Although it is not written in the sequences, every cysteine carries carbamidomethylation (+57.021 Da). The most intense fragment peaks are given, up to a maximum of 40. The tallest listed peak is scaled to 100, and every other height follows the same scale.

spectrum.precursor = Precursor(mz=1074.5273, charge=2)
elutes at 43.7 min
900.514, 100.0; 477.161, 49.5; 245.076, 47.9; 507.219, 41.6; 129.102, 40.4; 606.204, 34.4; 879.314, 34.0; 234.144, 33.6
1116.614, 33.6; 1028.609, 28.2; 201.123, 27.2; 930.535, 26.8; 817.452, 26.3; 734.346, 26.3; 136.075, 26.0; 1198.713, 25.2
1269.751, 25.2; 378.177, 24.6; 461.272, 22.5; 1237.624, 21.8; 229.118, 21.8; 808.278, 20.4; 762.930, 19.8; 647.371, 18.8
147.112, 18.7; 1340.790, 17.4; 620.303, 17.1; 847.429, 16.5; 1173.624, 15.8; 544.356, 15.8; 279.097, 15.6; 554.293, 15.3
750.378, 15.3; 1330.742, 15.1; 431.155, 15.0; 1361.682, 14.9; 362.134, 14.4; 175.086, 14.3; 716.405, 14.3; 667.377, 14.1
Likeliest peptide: AVDEDGTVLFDHVNFNVEK
Reliability: 0.60
Other possibilities: n/a
Precursor neutral mass: 2147.040 Da
Fragment ions: y1-H2O 129.102 | y1 147.112 | y6 750.378 | y11 1361.682

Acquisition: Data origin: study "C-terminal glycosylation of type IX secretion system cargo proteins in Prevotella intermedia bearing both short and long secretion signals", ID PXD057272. The sample was obtained from Prevotella intermedia ATCC 25611 = DSM 20706. The enzyme used for digestion was trypsin. Mass spectrometer: Orbitrap Fusion Lumos.